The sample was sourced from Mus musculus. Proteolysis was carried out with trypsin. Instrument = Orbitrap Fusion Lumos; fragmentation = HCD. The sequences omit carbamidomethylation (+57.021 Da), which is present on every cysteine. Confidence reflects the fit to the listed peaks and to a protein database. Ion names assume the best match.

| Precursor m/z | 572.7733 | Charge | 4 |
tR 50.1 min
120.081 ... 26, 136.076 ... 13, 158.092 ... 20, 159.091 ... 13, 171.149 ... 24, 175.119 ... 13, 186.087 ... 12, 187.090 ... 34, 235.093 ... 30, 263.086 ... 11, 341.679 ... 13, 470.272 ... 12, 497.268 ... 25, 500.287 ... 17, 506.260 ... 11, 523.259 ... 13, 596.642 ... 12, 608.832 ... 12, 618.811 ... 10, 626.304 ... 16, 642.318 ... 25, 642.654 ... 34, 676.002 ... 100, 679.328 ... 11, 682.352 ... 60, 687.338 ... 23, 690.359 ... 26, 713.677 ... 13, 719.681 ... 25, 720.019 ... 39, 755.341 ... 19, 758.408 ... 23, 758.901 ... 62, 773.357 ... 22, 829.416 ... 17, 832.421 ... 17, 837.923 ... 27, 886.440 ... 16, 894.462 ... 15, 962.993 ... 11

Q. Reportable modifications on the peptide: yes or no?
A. The answer is no.

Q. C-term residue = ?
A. R = arginine.

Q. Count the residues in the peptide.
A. The peptide has 19 residues.

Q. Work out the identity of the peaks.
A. y1 +R (175.119); y6 (690.359); y8^2 +FR (497.268); y10^2 +EE (626.304); y12^3 +HK (506.260); y13^2 +F (832.421); y16^3 +GGF (642.318); y17^3 +T (676.002); y18^3 +M (719.681); b2 +MM (263.086); y1-17 (158.092); a2 (235.093); Imm-F (120.081); Imm-Y (136.076); y16^3 iso1 (642.654); y18^3 iso1 (720.019)

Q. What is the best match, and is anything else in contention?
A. MMTGGFFHKEEFRPSAPYR
Assignment confidence: 0.99
Apparently also in the isolation window: HQGSLYSLFPDHSVK [z=3] - y4 (470.272); b5 (523.259); y6 (682.352); b7 (773.357); y7 (829.416); b8 (886.440)